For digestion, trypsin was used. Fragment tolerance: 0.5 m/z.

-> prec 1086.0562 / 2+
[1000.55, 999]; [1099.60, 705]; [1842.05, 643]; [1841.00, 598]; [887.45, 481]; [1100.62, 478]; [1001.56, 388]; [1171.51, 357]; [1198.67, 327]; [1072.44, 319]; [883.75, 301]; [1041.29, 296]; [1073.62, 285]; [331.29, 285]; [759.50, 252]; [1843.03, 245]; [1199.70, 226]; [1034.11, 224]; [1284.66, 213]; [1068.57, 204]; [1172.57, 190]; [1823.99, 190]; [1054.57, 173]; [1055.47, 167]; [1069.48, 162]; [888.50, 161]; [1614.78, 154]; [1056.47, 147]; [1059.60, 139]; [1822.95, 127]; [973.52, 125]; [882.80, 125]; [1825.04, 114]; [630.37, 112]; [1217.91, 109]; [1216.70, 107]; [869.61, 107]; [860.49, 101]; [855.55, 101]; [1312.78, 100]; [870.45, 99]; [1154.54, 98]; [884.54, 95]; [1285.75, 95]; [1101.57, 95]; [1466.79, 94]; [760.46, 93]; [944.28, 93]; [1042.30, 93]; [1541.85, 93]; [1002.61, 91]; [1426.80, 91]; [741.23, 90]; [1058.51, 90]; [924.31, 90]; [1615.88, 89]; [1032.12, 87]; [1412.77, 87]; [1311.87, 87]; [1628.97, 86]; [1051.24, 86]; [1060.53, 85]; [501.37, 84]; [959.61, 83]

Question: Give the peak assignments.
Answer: 331.29 is y3 | 501.37 is y5 | 630.37 is y6 | 759.50 is y7 | 887.45 is y8 | 1000.55 is y9 | 1099.60 is y10 | 1198.67 is y11 | 1311.87 is y12 | 1426.80 is y13 | 860.49 is b8 | 973.52 is b9 | 1072.44 is b10 | 1171.51 is b11 | 1284.66 is b12 | 1412.77 is b13 | 1541.85 is b14 | 1841.00 is b17 | 1054.57 is b10-H2O | 1154.54 is b11-NH3 | 1822.95 is b17-H2O | 1823.99 is b17-NH3 | 760.46 is y7 isotope | 888.50 is y8 isotope | 1001.56 is y9 isotope | 1100.62 is y10 isotope | 1172.57 is b11 isotope | 1199.70 is y11 isotope | 1285.75 is b12 isotope | 1825.04 is b17-NH3 isotope | 1842.05 is b17 isotope

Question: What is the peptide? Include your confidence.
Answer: ILDDSSNDLVVLQEEGIPSK
Probability: 99%